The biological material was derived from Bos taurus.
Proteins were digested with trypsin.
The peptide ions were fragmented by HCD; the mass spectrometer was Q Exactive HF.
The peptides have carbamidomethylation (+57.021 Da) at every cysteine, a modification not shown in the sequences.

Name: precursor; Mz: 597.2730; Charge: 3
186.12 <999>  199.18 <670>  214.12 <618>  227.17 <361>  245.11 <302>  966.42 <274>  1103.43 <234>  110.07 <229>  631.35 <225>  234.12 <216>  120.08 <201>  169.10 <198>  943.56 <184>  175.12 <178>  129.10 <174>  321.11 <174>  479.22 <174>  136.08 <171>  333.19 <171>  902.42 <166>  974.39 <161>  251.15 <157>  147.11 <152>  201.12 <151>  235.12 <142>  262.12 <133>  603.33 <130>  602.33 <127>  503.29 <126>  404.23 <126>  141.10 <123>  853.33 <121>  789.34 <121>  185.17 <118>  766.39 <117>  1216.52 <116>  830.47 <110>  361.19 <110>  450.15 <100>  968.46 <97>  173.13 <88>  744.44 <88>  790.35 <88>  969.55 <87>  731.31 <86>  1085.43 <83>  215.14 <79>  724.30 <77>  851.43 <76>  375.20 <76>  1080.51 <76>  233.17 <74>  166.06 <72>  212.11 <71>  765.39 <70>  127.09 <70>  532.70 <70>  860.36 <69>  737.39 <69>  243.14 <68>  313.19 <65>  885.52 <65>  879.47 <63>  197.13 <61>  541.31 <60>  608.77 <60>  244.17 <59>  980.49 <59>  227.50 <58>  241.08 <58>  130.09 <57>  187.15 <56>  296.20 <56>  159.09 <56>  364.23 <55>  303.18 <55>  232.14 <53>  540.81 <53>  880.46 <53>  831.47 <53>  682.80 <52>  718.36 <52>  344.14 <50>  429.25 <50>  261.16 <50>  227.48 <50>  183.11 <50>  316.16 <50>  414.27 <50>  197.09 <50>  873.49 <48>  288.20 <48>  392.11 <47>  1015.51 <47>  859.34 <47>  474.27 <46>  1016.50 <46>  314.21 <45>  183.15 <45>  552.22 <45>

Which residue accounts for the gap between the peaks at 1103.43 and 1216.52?
A difference of 113.09 is observed; it matches leucine or isoleucine (L/I), residue mass 113.08.

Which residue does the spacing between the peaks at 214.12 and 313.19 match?
Spacing 99.07 -> valine (V), residue mass 99.07.

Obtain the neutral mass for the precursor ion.
M = (m/z − 1.00728) × 3 = 1788.797 Da.

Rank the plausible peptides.
NVVNFLENEDHPHPE
Confidence: firm

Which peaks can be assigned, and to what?
186.12 is a2, 214.12 is b2, 245.11 is y2, 1103.43 is y9, 110.07 is Imm-H, 120.08 is Imm-F, 479.22 is y4, 974.39 is y8, 1216.52 is y10, 361.19 is VNF internal, 731.31 is y6, 1085.43 is y9-H2O, 375.20 is NFL internal, 860.36 is y7, 313.19 is b3, 608.77 is y10++, 197.09 is b2-NH3, 474.27 is VNFL internal, 552.22 is y9++

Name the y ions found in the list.
y2, y4, y6, y7, y8, y9 and y10.

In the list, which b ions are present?
b2 and b3.